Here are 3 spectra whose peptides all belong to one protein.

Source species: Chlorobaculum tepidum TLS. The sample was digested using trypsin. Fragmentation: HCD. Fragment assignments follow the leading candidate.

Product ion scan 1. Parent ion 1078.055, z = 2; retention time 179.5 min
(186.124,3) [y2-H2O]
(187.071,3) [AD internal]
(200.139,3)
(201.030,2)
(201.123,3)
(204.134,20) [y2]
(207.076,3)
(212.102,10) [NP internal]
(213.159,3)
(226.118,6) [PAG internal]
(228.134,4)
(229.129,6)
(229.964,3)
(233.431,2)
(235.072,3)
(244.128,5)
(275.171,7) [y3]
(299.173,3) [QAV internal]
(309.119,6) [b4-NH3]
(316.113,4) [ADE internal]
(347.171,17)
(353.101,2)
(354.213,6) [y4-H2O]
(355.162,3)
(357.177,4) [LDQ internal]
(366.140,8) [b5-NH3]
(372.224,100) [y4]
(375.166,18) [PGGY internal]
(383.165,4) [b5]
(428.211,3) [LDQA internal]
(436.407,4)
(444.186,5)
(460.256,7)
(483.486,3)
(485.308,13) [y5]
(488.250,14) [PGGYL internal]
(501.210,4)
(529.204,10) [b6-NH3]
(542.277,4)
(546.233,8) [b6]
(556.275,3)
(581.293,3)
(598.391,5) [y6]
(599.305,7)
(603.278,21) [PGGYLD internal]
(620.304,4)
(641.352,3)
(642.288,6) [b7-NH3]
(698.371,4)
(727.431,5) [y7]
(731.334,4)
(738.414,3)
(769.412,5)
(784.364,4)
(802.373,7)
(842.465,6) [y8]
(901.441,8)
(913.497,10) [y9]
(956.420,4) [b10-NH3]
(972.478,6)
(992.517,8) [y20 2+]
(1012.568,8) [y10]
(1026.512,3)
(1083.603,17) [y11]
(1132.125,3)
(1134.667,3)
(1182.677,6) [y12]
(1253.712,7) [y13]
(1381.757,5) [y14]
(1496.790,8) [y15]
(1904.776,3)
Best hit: GNPGGYLDQAVAVADELLPAGK
Match probability: 98%
Other possibilities: none found

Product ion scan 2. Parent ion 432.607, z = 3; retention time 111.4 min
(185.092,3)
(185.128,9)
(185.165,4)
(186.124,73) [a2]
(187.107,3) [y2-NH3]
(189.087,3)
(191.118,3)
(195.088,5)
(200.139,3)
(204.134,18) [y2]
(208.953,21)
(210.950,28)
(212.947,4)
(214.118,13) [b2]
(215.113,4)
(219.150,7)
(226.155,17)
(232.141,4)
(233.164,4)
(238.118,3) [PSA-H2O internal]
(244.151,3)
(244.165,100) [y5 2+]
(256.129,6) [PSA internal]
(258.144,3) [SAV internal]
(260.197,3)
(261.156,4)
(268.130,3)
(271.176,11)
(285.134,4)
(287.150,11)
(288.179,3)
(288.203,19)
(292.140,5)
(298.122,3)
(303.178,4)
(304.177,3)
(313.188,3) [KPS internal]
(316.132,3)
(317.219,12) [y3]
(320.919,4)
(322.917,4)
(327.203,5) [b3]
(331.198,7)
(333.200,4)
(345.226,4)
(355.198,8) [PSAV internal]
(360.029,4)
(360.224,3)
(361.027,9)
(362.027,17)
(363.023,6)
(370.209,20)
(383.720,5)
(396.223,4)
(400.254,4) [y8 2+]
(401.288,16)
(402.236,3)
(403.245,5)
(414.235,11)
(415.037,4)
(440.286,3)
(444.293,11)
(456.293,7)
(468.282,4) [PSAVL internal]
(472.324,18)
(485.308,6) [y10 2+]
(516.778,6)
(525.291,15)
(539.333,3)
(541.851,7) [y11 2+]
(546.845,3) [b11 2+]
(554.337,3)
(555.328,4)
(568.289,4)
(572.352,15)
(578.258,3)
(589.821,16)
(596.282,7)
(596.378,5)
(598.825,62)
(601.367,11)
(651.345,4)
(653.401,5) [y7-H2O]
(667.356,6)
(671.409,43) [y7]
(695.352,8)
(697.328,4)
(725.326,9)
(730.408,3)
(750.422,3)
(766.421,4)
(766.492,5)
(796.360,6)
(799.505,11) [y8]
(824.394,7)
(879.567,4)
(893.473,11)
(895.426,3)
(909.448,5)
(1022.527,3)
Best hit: NVIGIKPSAVLGK
Match probability: 99%
Other possibilities: none found
Probable second peptide in the scan: VFRYEEAILR (3+, m/z 432.58): y2 288.203, y3 401.288, b3 403.245, y4 472.324, y5 601.367, b5 695.352, y6 730.408, b6 824.394, y7 893.473, b7 895.426

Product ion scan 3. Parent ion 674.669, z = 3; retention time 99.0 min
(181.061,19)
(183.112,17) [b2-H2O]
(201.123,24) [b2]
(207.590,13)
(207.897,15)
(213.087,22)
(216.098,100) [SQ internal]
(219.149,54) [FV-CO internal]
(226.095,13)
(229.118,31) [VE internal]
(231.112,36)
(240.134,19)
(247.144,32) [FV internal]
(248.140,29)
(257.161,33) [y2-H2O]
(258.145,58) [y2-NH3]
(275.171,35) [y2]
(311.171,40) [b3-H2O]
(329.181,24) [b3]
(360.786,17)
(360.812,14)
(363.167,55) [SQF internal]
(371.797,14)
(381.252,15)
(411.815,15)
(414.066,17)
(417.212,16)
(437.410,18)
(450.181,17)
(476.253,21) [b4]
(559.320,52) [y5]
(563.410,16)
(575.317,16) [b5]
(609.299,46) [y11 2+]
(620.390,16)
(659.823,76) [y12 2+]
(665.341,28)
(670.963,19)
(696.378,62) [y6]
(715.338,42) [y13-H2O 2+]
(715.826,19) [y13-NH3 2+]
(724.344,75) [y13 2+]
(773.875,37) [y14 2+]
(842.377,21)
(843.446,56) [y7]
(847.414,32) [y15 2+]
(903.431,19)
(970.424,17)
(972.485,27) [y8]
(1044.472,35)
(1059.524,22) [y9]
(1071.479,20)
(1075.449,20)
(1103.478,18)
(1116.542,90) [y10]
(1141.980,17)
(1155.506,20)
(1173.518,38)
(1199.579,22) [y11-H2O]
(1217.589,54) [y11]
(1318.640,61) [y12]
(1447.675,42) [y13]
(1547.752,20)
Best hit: ISQFVETTGSEFHNAVQK
Match probability: 99%
Other possibilities: none found

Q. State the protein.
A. Carboxyl-terminal protease (ctpA-1, Q8KD83).

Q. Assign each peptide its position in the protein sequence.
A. NVIGIKPSAVLGK (130-142), ISQFVETTGSEFHNAVQK (193-210), GNPGGYLDQAVAVADELLPAGK (225-246).

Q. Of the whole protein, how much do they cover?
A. 53 out of 538 residues (10%).